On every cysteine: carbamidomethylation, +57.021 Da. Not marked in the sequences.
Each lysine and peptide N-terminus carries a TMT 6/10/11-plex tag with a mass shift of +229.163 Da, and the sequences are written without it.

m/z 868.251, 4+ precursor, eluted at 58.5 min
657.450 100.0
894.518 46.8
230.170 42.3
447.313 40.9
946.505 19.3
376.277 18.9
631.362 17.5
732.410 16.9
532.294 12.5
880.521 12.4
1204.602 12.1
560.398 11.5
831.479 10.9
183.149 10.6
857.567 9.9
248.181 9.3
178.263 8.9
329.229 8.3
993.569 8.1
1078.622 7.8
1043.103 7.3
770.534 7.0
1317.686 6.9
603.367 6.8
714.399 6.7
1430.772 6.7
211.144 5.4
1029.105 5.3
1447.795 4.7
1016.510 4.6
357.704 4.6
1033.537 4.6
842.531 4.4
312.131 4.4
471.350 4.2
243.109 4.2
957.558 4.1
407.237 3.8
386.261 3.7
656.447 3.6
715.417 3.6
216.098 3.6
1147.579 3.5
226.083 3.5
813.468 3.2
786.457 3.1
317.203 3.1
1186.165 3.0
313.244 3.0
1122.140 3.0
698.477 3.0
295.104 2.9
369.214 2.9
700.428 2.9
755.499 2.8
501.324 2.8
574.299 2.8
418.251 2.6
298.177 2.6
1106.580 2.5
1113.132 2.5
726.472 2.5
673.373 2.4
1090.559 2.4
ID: STNVTVDSGGGLLKPTVASQNQSLPIAK
Certainty: 0.99
Mods: only the fixed ones | Molecular formula: C143[13C]12H264N37[15N]3O48 | Calculated mass: 3468.9760 Da | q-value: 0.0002 | Precursor neutral mass: 3468.975 Da
Fragment matches: y1 376.277, y2 447.313, y3 560.398, y4 657.450, y4^2+ 329.229, y5 770.534, y6 857.567, b1 317.203, b2 418.251, b3 532.294, b4 631.362, b5 732.410, b6 831.479, b7 946.505, b8 1033.537, b9 1090.559, b10 1147.579, b11 1204.602, b12 1317.686, b13 1430.772, b14^2+ 894.518, b16^2+ 993.569, b17^2+ 1043.103, b18^2+ 1078.622, b19^2+ 1122.140, b20^2+ 1186.165, b5-H2O 714.399, b6-H2O 813.468, b8-NH3 1016.510, b19-H2O^2+ 1113.132, a4 603.367, int LP-CO 183.149, int LP 211.144, int TN 216.098, int QN 243.109, int PTV 298.177, int PTVA 369.214, int LK 471.350, whole tag 230.170

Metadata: Taxon: Cricetulus griseus. Recorded for this sample: tmt channels: CHO-K1-IgG cells, CHL-YN-IgG cells, lung tissue (triplicates); fraction: 12. Digested with trypsin. The spectra come from Orbitrap Fusion Lumos, and fragmentation was by HCD.